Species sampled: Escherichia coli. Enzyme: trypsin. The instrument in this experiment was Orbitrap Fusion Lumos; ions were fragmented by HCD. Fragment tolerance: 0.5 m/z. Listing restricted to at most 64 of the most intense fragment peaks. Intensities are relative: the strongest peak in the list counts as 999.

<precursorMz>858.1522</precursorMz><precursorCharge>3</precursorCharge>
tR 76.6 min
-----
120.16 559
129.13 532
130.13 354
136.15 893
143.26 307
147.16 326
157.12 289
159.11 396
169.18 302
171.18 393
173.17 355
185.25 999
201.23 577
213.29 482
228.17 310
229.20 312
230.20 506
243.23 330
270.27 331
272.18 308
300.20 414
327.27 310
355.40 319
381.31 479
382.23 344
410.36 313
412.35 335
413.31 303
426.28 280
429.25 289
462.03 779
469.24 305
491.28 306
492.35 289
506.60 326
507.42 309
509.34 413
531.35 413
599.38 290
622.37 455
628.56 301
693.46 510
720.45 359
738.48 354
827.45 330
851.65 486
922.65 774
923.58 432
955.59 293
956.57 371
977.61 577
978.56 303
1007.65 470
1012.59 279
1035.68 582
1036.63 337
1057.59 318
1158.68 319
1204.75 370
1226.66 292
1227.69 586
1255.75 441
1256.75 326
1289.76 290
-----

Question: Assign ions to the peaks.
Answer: 147.16 is y1 +K | 381.31 is y3 +YA | 509.34 is y4 +Q | 622.37 is y5 +L | 693.46 is y6 +A | 977.61 is y9 +GNL | 1204.75 is y12 +GGL | 270.27 is b2 +IR | 738.48 is b6 | 851.65 is b7 +I | 426.28 is b7(2+) | 922.65 is b8 +A | 462.03 is b8(2+) | 1035.68 is b9 +I | 1255.75 is b11 +YG | 628.56 is b11(2+) | 129.13 is y1-18 | 491.28 is y4-18 | 720.45 is b6-18 | 136.15 is immonium Y | 159.11 is immonium W | 923.58 is b8+i | 978.56 is y9+i | 1036.63 is b9+i | 1256.75 is b11+i

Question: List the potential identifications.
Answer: IRPGQWIAIYGLGGLGNLALQYAK
Est. probability: 0.99

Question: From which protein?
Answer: Alcohol dehydrogenase, propanol-preferring (adhP, P39451), residues 159 to 182.